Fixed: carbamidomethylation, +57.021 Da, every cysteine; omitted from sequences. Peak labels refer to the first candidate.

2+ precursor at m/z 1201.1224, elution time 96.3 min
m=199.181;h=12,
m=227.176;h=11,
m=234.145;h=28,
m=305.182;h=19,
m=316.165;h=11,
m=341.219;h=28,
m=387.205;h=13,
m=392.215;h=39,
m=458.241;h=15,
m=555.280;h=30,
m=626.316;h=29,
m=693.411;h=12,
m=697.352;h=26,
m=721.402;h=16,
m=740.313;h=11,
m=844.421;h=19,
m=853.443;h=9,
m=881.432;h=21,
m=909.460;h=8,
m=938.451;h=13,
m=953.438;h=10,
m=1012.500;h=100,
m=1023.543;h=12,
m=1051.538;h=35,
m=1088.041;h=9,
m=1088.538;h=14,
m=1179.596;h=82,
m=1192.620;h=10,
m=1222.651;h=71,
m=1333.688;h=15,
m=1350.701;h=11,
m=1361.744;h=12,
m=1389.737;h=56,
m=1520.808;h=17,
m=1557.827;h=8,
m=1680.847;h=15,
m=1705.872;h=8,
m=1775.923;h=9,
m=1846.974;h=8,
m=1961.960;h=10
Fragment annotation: 234.145 = y2 +SK, 305.182 = y3 +A, 392.215 = y4 +S, 555.280 = y5 +Y, 626.316 = y6 +A, 697.352 = y7 +A, 844.421 = y8 +F, 1222.651 = y12, 1350.701 = y13 +Q, 1520.808 = y15 +GL, 1680.847 = y16 +C, 909.460 = y17 2+ +H, 1961.960 = y19 +GS, 1088.041 = y21 2+ +NV, 227.176 = b2 +II, 341.219 = b3 +N, 721.402 = b7, 881.432 = b8 +C, 938.451 = b9 +G, 1051.538 = b10 +L, 1179.596 = b11 +Q, 1389.737 = b13 +PL, 1557.827 = b15 +PA, 1775.923 = b17 +FA, 1846.974 = b18 +A, 1333.688 = y13-NH3, 199.181 = a2, 853.443 = a8, 1023.543 = a10, 1361.744 = a13, 1192.620 = parent-NH3 2+, 316.165 = internal PAF, 387.205 = internal PAFA, 458.241 = internal PAFAA, 1088.538 = y21 2+ M+1
Peptide: IINVGSHCGLQPLPAFAAYSASK
Reliability: high, 99%
Other possibilities: none in contention
Chemical formula: C108H169N29O31S
Calculated mass: 2400.2260 Da
Error: +1.8 ppm
From protein: Short-chain dehydrogenase/reductase (BmSDR1, D4Q9I1)
Organism: Bombyx mori
Residues whose order the peaks leave open: G5-S6, P12-L13, P14-A15, S22-K23

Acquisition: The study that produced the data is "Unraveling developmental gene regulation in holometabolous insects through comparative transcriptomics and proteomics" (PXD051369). Origin (species): Bombyx mori. Sample details: material: whole animal; time: egg, freshly laid (white); stage: egg. The digesting enzyme was trypsin. Instrument used: Orbitrap Exploris 480. Fragmentation used: HCD.